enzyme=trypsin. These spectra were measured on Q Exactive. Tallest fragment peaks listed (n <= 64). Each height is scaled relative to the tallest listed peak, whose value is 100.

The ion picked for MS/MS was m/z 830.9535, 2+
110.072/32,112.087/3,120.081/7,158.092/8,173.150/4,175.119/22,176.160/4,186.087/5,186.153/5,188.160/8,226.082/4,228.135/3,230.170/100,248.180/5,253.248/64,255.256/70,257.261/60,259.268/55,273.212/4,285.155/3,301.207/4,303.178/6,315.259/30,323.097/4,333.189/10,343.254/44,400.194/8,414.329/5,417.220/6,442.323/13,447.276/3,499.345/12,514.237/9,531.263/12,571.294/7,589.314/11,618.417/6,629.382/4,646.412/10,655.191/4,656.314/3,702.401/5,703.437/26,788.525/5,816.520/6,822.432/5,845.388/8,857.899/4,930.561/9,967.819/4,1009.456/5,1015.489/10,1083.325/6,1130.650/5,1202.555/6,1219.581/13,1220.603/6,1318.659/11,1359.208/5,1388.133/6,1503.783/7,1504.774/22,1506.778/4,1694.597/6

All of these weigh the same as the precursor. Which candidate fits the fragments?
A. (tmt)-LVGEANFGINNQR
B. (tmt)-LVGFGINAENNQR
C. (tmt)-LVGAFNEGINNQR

Option B. b and y ions matched to peaks: 10 for A, 16 for B and 10 for C.

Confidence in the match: 0.99
What each peak is: 175.119 (y1), 303.178 (y2), 417.220 (y3), 531.263 (y4), 845.388 (y7), 1015.489 (y9), 1219.581 (y11), 1318.659 (y12), 343.254 (b1), 442.323 (b2), 499.345 (b3), 646.412 (b4), 703.437 (b5), 816.520 (b6), 930.561 (b7), 1130.650 (b9), 158.092 (y1-NH3), 400.194 (y3-NH3), 514.237 (y4-NH3), 1202.555 (y11-NH3), 315.259 (a1), 414.329 (a2), 618.417 (a4), 788.525 (a6), 822.432 (p-NH3++), 285.155 (internal-GIN), 112.087 (immonium R-NH3), 120.081 (immonium F), 230.170 (whole tag)